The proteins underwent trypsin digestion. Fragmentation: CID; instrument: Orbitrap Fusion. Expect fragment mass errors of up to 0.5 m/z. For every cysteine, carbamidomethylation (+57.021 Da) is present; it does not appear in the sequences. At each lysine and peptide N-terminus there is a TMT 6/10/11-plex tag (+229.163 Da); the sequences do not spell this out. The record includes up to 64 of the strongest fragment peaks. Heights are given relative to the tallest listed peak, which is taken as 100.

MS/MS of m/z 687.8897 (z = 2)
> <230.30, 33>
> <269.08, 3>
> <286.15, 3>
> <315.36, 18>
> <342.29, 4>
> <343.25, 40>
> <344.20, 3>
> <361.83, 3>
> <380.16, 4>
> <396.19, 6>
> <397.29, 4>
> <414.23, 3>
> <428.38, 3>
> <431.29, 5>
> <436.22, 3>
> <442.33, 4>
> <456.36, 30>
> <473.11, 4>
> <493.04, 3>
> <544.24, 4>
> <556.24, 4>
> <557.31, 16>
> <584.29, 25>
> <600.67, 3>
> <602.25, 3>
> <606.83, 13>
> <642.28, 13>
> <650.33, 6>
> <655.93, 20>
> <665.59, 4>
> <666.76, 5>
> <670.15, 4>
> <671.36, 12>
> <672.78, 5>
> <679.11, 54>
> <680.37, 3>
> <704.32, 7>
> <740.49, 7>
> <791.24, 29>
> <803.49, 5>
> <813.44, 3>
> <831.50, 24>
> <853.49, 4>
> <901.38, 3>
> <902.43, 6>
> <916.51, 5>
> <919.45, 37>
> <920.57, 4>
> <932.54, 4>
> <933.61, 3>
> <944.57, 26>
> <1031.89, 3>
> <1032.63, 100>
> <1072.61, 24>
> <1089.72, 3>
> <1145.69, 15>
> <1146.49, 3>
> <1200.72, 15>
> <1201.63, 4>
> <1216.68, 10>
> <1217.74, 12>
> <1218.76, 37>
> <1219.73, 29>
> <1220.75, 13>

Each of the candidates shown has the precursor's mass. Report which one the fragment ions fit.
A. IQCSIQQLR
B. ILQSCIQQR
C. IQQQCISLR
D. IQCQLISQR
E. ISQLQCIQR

Answer B: ILQSCIQQR. Per candidate, the matched b and y ions number 5 for A, 15 for B, 3 for C, 4 for D and 7 for E.

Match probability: 0.99
Explained peaks:
y2-NH3 286.15
a1 315.36
b1 343.25
y6^2 396.19
y3-NH3 414.23
a2 428.38
y3 431.29
b2 456.36
y4 544.24
b3 584.29
b4 671.36
precursor-H2O^2 679.11
y5 704.32
y6 791.24
a5 803.49
b5-H2O 813.44
b5 831.50
y7-H2O 901.38
y7-NH3 902.43
a6 916.51
y7 919.45
y7+i 920.57
b6 944.57
y8 1032.63
b7 1072.61
b8 1200.72
b8+i 1201.63